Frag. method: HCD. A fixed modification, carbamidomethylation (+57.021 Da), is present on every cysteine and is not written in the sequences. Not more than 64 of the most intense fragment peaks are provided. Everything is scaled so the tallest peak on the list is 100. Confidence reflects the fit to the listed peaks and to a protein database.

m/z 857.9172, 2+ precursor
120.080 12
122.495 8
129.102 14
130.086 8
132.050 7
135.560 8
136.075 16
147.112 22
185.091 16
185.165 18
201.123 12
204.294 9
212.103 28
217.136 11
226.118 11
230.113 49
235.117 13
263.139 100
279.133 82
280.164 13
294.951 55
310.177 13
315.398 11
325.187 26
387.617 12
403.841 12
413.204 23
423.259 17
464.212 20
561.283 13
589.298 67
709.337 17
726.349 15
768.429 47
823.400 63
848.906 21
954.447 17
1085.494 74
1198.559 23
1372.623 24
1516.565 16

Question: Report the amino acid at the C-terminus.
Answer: Phenylalanine (F)

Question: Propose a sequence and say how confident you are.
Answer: QTLSSIMMPHPASAPF
Confidence: 99%

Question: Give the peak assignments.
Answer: 263.139 -> y2, 1085.494 -> y10, 589.298 -> y6, 823.400 -> y8, 230.113 -> b2, 212.103 -> b2-H2O, 325.187 -> b3-H2O, 1372.623 -> y13, 1198.559 -> y11, 413.204 -> b4-NH3, 848.906 -> precursor-H2O²⁺, 954.447 -> y9, 726.349 -> y7, 235.117 -> internal-PH, 120.080 -> imm. F, 201.123 -> internal-LS

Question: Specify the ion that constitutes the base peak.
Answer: m/z 263.139 is labelled y2, which refers to the last 2 residues (PF), charge 1+.

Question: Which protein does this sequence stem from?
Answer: Mediator of RNA polymerase II transcription subunit 17 (MED17, Q9NVC6), residues 385 to 400.